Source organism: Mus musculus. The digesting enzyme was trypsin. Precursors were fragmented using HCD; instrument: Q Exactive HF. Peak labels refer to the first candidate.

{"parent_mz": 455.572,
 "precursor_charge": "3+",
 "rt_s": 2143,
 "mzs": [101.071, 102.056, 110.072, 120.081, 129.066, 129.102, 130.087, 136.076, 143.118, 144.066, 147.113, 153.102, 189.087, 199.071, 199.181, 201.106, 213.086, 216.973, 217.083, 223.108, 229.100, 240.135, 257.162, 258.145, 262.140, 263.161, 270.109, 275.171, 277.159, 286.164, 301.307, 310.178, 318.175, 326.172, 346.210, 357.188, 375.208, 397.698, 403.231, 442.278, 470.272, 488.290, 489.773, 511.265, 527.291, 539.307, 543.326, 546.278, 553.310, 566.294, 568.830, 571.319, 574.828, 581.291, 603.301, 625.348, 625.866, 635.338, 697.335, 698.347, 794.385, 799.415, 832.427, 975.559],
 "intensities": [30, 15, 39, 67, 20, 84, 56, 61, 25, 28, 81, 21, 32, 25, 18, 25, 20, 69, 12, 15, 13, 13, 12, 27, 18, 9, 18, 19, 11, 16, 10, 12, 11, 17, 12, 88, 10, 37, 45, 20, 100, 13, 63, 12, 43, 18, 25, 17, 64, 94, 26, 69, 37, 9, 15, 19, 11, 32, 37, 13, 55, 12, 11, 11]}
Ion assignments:
| m/z | ion |
|---|---|
| 147.113 | y1 |
| 275.171 | y2 |
| 346.210 | y3 |
| 403.231 | y4 |
| 566.294 | y5 |
| 697.335 | y6 |
| 794.385 | y7 |
| 397.698 | y7++ |
| 357.188 | b3 |
| 470.272 | b4 |
| 571.319 | b5 |
| 286.164 | b5++ |
| 799.415 | b7 |
| 129.102 | y1-H2O |
| 130.087 | y1-NH3 |
| 257.162 | y2-H2O |
| 258.145 | y2-NH3 |
| 553.310 | b5-H2O |
| 277.159 | b5-H2O++ |
| 442.278 | a4 |
| 543.326 | a5 |
| 129.066 | GA internal |
| 201.106 | PM-CO internal |
| 229.100 | PM internal |
| 101.071 | Q immonium |
| 102.056 | E immonium |
| 136.076 | Y immonium |
Best hit: RAEITPMYGAQK
Reliability: secure
Modified residues: none; Formula: C59H97N17O18S; Theoretical neutral mass: 1363.6918 Da; Matched intensity: 57%; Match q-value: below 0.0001; Protein: Growth hormone-inducible transmembrane protein (Ghitm, Q91VC9); Position in protein: 302-313; Protein's organism: Mus musculus; Precursor neutral mass: 1363.694 Da; Residues whose order the peaks leave open: R1-E3